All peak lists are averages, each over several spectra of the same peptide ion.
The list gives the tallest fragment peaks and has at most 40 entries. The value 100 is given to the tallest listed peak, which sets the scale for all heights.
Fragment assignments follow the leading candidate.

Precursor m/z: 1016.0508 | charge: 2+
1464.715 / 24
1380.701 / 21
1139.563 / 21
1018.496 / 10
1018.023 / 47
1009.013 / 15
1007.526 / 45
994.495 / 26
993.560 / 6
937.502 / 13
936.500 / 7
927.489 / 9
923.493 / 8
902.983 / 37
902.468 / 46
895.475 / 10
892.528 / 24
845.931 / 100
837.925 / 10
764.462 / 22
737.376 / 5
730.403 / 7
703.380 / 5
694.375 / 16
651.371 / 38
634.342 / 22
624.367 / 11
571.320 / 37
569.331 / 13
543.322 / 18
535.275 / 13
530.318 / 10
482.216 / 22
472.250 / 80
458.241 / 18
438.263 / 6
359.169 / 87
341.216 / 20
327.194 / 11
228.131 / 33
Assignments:
228.131	b2
327.194	internal NVL
341.216	b3
438.263	b4
530.318	y4
535.275	b5-NH3
634.342	b6-NH3
651.371	b6
764.462	b7
845.931	y14^2+
892.528	b8
902.468	y15^2+
902.983	y15^2+ M+1
923.493	y7
993.560	b9
1007.526	precursor-NH3^2+
1139.563	y9
1380.701	y11
Putative IDs:
#1 LNLPNVLQTDMVYELLR, probability 99%
PTMs: none; Formula: C91H151N23O27S; Explained intensity: 50%; Bonds covered: 9 of 16; Order not fixed by the main ion series: L1-N2, N5-V6, M11-Y13, E14-R17

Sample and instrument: Material from Zea mays was analysed. Fragmentation used: CID.